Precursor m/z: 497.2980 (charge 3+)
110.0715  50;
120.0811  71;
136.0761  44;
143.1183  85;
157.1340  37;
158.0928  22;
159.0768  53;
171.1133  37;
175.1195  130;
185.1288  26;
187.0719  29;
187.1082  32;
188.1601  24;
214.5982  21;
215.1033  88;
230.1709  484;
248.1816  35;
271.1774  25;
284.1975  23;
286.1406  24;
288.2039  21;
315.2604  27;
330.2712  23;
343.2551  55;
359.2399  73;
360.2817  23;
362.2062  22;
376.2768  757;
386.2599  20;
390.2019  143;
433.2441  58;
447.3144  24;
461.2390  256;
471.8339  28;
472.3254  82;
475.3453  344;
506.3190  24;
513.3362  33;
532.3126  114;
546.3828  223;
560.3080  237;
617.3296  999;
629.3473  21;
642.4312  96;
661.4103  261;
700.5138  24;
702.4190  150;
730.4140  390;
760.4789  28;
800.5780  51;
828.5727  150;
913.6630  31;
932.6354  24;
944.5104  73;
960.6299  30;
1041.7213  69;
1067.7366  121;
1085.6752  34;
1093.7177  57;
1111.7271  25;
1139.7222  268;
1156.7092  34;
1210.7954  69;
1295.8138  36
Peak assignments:
- y1 +K(+229.16), 376.2768
- y2 +V, 475.3453
- y3 +A, 546.3828
- y4 +D, 661.4103
- y5 +V, 760.4789
- b1 +(+229.16)-C(+57.02), 390.2019
- b2 +A, 461.2390
- b3 +V, 560.3080
- b4 +G, 617.3296
- b5 +L, 730.4140
- b7 +VD, 944.5104
- a1, 362.2062
- a2, 433.2441
- a3, 532.3126
- a5, 702.4190
- internal AV-CO, 143.1183
- internal DA-CO, 159.0768
- internal AV, 171.1133
- internal DA, 187.0719
- internal VD-CO, 187.1082
- internal VD, 215.1033
- internal VDA, 286.1406
- tag ion, 230.1709
Rank 1: (+229.16)-C(+57.02)AVGLVDAVK(+229.16)
Confidence: 99%
Modifications: a TMT 6/10/11-plex tag on the N-terminus, carbamidomethylation on C1 and a TMT 6/10/11-plex tag on K10; Calculated mass: 1488.8740 Da; Error: -1.2 ppm; Explained intensity: 70%; Taxon: Homo sapiens; Residues the ladder does not order: none

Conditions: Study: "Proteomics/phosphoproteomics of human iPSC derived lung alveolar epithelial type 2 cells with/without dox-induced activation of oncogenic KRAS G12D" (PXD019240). The sample was taken from Homo sapiens. Experimental condition: strain: iPSC line with NKX2-1 GFP and SFTPC tdTomato reporters; material: iPSC-derived alveolar epithelial type 2 cells; genotype: doxycycline-inducible KRAS G12D in AAVS1; extract: whole proteome; tmt mix: doxycycline vs vehicle. The sample was digested using trypsin. For these measurements the instrument was Q Exactive HF-X. Where isotope peaks gave a fragment's charge, it was converted to its singly charged m/z.